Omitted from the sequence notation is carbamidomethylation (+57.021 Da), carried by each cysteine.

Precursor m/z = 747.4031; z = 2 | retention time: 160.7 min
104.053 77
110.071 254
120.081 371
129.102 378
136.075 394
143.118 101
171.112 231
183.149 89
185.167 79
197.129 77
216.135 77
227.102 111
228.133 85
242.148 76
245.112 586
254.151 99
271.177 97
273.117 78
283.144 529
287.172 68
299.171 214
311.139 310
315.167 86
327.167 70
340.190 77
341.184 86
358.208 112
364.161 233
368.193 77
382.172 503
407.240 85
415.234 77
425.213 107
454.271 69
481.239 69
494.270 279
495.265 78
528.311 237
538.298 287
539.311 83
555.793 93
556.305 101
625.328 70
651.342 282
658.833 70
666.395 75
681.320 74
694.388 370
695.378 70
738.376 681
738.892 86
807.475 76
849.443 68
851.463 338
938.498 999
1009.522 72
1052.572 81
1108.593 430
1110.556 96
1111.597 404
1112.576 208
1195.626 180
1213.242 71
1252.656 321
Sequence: AGLGSGLSLSGLVHPE (confident)
PTMs: none
Chemical formula: C65H108N18O22
Precursor mass error: +2.1 ppm
Bond coverage: 10 of 15
Residues whose order the peaks leave open: A1-L3, G6-L7, G11-L12, P15-E16
Peaks accounted for:
245.112 → y2
382.172 → y3
481.239 → y4
651.342 → y6
738.376 → y7
851.463 → y8
938.498 → y9
1108.593 → y11
1195.626 → y12
1252.656 → y13
242.148 → b3
299.171 → b4
556.305 → b7
227.102 → y2-H2O
364.161 → y3-H2O
368.193 → b5-H2O
425.213 → b6-H2O
538.298 → b7-H2O
625.328 → b8-H2O
271.177 → a4
528.311 → a7
738.892 → precursor-NH3^2+
143.118 → GL-CO internal
171.112 → GL internal
228.133 → GLG internal
315.167 → GLGS internal
407.240 → GLVH internal
110.071 → immonium H

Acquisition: The sample derives from Homo sapiens. Sample details: method: Q Exactive, LC-MS/MS. The fragments were produced by HCD.